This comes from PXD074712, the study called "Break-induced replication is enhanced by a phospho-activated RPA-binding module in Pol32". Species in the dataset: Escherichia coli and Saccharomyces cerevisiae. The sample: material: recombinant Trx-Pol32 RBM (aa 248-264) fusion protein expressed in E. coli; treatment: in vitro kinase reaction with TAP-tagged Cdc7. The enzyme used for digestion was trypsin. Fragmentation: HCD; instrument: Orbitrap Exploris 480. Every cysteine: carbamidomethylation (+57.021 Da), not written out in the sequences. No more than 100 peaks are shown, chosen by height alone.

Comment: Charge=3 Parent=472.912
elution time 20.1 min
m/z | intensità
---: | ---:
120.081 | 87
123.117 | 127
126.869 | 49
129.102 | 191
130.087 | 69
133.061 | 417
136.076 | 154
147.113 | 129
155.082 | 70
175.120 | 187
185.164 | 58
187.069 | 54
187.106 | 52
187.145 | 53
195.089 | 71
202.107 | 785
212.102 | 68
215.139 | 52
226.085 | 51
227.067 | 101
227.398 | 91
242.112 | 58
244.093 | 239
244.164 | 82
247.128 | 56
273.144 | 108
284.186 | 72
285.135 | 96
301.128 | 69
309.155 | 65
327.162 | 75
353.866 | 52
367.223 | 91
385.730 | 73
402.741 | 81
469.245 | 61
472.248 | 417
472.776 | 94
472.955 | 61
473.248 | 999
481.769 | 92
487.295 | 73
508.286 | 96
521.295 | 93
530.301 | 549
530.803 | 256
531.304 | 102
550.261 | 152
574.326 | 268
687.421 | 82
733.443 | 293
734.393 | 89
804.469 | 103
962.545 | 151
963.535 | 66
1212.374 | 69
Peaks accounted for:
| m/z | ion |
|---|---|
| 175.120 | y(1) +R |
| 508.286 | y(4) +YGI |
| 733.443 | y(6) +PK |
| 367.223 | y(6)++ |
| 804.469 | y(7) +A |
| 402.741 | y(7)++ |
| 962.545 | y(9) +GT |
| 481.769 | y(9)++ |
| 530.301 | y(10)++ +P |
| 244.093 | b(2) +DQ |
| 521.295 | y(10)-H2O++ |
| 226.085 | b(2)-H2O |
| 227.067 | b(2)-NH3 |
| 136.076 | imm. Y |
| 530.803 | y(10)++ iso1 |
| 531.304 | y(10)++ iso2 |
Leading candidate: DQNPGTAPKYGIR - 99%
Modifications: none; Chemical formula: C61H97N19O20; Calculated mass: 1415.7157 Da; Intensity explained: 32%; Bonds covered: 7 of 12; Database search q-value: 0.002; Source protein: Thioredoxin 1 (trxA, P0AA27); Precursor neutral mass: 1415.714 Da; Termini: one end was not made by the enzyme; Order not fixed by the main ion series: D1-Q2, G5-T6, P8-K9, Y10-I12